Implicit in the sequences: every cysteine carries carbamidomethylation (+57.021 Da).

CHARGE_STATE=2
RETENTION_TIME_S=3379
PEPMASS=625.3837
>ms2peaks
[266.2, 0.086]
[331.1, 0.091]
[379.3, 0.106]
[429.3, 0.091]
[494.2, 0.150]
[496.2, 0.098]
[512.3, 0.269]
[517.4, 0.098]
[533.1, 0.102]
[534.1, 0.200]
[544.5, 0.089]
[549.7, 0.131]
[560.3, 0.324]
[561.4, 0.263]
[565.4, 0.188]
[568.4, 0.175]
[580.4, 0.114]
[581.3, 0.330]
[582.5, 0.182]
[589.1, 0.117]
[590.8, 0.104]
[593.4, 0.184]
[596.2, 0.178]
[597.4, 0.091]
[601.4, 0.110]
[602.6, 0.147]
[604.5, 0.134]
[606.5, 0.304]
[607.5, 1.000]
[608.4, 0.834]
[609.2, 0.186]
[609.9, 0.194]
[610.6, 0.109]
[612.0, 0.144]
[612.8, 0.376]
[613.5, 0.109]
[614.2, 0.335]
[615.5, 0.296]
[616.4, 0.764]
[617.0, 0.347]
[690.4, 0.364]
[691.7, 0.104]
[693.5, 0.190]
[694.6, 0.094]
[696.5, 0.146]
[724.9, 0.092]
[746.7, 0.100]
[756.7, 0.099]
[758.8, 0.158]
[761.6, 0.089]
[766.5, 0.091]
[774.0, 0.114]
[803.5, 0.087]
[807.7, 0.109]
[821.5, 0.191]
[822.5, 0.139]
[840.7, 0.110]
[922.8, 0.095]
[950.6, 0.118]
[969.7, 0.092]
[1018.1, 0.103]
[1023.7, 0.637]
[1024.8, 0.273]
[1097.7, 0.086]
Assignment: LITTQQWLIK[Label:13C(6)]
Estimated confidence: 0.99
Modifications: a heavy SILAC label on K10 | Monoisotopic mass: 1248.7537 Da | Observed mass: 1248.753 Da | Residues the ladder does not order: none
Peaks accounted for: precursor-H2O(2+) (616.4), y8 (1023.7), y8 13C (1024.8), y8(2+) (512.3), y6 (821.5), y5 (693.5), y4 (565.4), y3 (379.3), y7 (922.8), y5 13C (694.6), b4 (429.3), y2 (266.2), b9 (1097.7)

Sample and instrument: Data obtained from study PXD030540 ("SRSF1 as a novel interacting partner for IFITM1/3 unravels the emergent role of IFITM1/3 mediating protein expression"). Sample origin: Homo sapiens. Recorded for this sample: strain: SiHa; material: cell lysate streptavidin pull-down eluate; time: 24 h after transfection; extract: streptavidin affinity purification; silac mix: SBP-IFITM1 pull-down vs SBP-empty vector pull-down. enzyme=trypsin. The mass spectrometer used was LTQ Orbitrap Elite, with CID as the fragmentation method. Low-resolution MS/MS; allow 0.5 m/z on fragment masses.